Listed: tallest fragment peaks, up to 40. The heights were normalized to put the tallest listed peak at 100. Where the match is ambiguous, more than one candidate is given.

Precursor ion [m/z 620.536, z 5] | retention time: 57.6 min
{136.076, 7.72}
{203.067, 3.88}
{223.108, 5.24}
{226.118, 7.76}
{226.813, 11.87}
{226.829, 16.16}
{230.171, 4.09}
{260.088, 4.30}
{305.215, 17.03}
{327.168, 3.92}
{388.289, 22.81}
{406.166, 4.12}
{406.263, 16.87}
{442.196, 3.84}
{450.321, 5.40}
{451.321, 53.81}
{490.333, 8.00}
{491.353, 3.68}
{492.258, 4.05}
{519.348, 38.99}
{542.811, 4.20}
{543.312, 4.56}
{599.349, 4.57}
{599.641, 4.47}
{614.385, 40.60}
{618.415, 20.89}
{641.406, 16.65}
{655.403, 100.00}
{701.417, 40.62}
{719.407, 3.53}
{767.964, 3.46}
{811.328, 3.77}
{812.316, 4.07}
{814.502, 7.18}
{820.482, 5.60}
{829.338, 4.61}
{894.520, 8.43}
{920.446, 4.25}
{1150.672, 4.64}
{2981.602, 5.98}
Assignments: imm Y 136.076 | internal-SD 203.067 | internal-PQ 226.118 | internal-SDG 260.088 | tag ion 305.215 | internal-PQT 327.168 | b1 406.263 | internal-PQTD 442.196 | y1 451.321 | internal-GK(+304.21) 490.333 | a2 491.353 | b2 519.348 | y2 614.385 | b3 618.415 | b7^2 655.403 | y3 701.417 | b9^2 767.964 | y4 814.502 | b5 820.482
Likeliest peptide: (+304.21)-TIVSDGK(+304.21)PQTDNDTGM(+15.99)ISYK(+304.21)
Reliability: confident
Theoretical neutral mass: 3097.6423 Da | Matched intensity: 72% | Bond coverage: 10 of 19 | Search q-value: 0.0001 | Stretches of unproven order: S4-D5, G6-K7, P8-Q9, T10-M16

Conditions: Protein digestion was performed with trypsin. Spectra were acquired on Orbitrap Fusion Lumos.